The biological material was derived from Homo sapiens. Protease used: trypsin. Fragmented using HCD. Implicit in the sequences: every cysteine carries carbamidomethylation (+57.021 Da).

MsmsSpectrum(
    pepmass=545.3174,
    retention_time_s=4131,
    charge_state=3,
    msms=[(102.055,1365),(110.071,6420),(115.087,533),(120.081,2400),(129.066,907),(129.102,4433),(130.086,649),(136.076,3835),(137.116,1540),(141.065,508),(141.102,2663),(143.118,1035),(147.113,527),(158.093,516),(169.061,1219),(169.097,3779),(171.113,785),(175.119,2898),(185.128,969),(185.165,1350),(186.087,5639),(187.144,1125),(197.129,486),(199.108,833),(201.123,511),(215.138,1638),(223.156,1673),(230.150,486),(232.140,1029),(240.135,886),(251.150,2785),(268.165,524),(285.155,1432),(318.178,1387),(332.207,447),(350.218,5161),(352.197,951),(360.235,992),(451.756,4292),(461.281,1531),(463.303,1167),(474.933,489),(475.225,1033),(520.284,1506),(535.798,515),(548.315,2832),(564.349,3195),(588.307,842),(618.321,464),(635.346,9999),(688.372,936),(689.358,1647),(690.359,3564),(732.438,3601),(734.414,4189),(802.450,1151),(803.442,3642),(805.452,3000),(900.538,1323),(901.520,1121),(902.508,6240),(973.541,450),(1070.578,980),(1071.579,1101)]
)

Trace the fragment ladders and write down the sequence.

The 3+ precursor at m/z 545.3174 corresponds to a neutral mass of 1632.930 Da.

y ions, from the C-terminus, starting at water plus a proton (19.018):
y1 175.119: +156.101 = R
y2 232.140: +57.021 = G
y3 360.235: +128.095 = K
y4 461.281: +101.046 = T
y5 548.315: +87.034 = S
y6 635.346: +87.031 = S
y7 734.414: +99.068 = V
y8 805.452: +71.038 = A
y9 902.508: +97.056 = P
y10 973.541: +71.033 = A
Beyond the last y ion, up to the whole peptide (MH+): 660.40 = unidentified residues

b series from the N-terminal end, starting value H+ (1.007):
b ion 350.218: +349.211 = unidentified residues
b ion 463.303: +113.085 = L/I
b ion 564.349: +101.046 = T
b ion 732.438: +168.089 = tentatively A + P, order unknown
b ion 900.538: +168.100 = tentatively A + P, order unknown

Between the cleavages of b 564.349 and y 973.541, by the precursor mass: 97.05 = P

These steps get as far as [349.211]LTPAPAVSSTKGR, leaving the gaps open. L is written for L/I.

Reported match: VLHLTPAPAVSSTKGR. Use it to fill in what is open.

349.211 = VLH (calculated 349.211)
Its calculated mass is 1632.931 Da, and the precursor gives 1632.930.

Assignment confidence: 0.99
Annotated peaks:
175.119,y1
232.140,y2
360.235,y3
461.281,y4
548.315,y5
635.346,y6
318.178,y6²⁺
734.414,y7
805.452,y8
902.508,y9
451.756,y9²⁺
973.541,y10
535.798,y11²⁺
350.218,b3
463.303,b4
564.349,b5
732.438,b7
900.538,b9
158.093,y1-NH3
618.321,y6-NH3
332.207,b3-H2O
185.165,a2
141.102,internal PA-CO
143.118,internal AV-CO
169.097,internal PA
171.113,internal AV
187.144,internal LT-CO
197.129,internal LT-H2O
199.108,internal TP
215.138,internal LT
223.156,internal LH-CO
230.150,internal TK
240.135,internal APA
251.150,internal LH
268.165,internal PAV
352.197,internal HLT
110.071,H immonium